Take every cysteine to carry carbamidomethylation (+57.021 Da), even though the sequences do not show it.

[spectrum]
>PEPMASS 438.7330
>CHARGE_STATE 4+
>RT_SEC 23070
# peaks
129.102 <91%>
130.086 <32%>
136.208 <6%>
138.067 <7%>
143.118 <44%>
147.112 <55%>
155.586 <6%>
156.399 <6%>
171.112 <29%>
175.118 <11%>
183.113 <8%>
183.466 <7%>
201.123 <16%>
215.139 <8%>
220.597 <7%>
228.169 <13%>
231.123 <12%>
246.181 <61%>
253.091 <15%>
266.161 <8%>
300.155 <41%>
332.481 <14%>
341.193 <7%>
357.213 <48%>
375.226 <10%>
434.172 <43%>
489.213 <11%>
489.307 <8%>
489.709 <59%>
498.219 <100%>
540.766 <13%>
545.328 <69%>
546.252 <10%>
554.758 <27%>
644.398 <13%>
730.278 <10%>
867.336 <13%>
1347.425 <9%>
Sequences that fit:
  KHDSFQHDLVGLEVK | confident
Modifications: none; Formula: C78H122N22O24; Calculated mass: 1750.9002 Da; Intensity explained: 79%; Cleavages seen: 7 of 14; From protein: Spectrin beta chain (TRIADDRAFT_32414, B3SAT8); Protein positions: 1825-1839; Stretches of unproven order: K1-H2, D3-D8, G11-L12
Matched peaks:
498.22  b8²⁺
129.10  y1-H2O
545.33  y5
246.18  y2
489.71  b8-NH3²⁺
147.11  y1
357.21  y3-H2O
143.12  int GL-CO
300.16  int GLE
130.09  y1-NH3
171.11  int GL
554.76  b9²⁺
253.09  int HD
332.48  b8³⁺
228.17  y2-H2O
644.40  y6
489.21  b8-H2O²⁺
375.23  y3
546.25  b9-NH3²⁺
266.16  b2

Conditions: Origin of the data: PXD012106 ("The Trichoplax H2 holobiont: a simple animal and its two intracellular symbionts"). The sample analysed here came from Trichoplax sp. H2. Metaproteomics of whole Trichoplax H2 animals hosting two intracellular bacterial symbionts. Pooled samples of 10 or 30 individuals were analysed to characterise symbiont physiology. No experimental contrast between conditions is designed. Sample details: material: whole animals. Proteolytic enzyme: trypsin. Mass spectrometer: Q Exactive. Fragmentation method: HCD.